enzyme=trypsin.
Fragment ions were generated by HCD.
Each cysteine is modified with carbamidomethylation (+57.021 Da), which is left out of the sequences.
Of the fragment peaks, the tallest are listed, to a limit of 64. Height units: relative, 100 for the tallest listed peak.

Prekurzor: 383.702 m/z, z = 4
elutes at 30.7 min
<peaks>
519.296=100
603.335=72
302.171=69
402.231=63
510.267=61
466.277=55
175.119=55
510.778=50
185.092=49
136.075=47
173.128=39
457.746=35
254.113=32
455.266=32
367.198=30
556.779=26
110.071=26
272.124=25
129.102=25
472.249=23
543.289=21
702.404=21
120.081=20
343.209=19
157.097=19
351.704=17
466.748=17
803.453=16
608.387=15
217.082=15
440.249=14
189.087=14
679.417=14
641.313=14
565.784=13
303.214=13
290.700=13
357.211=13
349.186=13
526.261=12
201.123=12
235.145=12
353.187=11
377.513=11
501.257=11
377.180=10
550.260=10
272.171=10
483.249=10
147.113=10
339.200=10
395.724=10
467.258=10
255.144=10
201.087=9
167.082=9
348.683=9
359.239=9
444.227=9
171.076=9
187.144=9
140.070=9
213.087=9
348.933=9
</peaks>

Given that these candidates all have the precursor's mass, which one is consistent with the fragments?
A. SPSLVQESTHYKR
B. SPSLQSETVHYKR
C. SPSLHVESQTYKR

Final answer: B, SPSLQSETVHYKR.

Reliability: almost certain, 99%
Explained peaks: H immonium 110.071, Y immonium 136.075, a(2) 157.097, b(2)-18 167.082, int. SL-28 173.128, y(1) 175.119, b(2) 185.092, int. SE-28 189.087, int. SL 201.123, int. SE 217.082, b(3)-18 254.113, b(3) 272.124, y(4)(2+) 302.171, y(2) 303.214, y(5)(2+) 351.704, b(4)-18 367.198, y(6)(2+) 402.231, y(7)-18(2+) 457.746, y(3) 466.277, y(7)(2+) 466.748, y(8)-18(2+) 501.257, y(8)(2+) 510.267, y(9)-17(2+) 565.784, y(4) 603.335, y(5) 702.404, y(6) 803.453